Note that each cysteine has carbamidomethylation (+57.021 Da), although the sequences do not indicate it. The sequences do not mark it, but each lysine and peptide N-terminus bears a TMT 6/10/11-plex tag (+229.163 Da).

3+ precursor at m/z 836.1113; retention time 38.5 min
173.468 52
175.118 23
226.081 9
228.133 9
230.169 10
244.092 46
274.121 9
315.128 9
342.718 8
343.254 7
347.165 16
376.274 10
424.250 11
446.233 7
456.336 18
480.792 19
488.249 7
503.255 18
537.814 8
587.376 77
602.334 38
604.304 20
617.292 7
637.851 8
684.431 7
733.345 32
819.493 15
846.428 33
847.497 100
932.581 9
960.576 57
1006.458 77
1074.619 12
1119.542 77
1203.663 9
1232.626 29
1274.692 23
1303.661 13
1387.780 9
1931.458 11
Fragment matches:
847.497  b5
1119.542  y10
1006.458  y9
587.376  b3
960.576  b6
244.092  internal NE
846.428  y8
733.345  y7
1232.626  y11
175.118  y1
1274.692  b9
604.304  y6
456.336  b2
503.255  y5
347.165  y3
819.493  a5
1303.661  y12
1074.619  b7
230.169  cleaved tag
274.121  internal IC
932.581  a6
315.128  internal NEA
1387.780  b10
228.133  internal IN
226.081  internal NE-H2O
1203.663  b8
343.254  b1
617.292  internal PYINE
488.249  internal PYIN
446.233  y4
684.431  b4
Top candidate: ILMPYINEAIICLETGVGDR, probability 99%
Mods: only the fixed ones
Precursor error: -2.1 ppm
Explained intensity: 83%
Backbone bonds with an ion: 18 of 19
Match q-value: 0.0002
Protein: 3-hydroxybutyryl-CoA dehydrogenase-like protein (CTHT_0029120, G0S824)
Observed mass: 2505.312 Da
Residues the ladder does not order: G18-D19

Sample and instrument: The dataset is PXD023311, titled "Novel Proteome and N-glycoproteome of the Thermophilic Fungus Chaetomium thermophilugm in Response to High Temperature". The sample is from Thermochaetoides thermophila. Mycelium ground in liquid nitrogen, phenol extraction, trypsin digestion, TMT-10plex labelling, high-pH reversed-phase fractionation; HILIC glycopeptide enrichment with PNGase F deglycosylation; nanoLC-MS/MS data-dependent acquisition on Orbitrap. The digest was prepared with trypsin. How were the spectra acquired? On Q Exactive Plus, using HCD.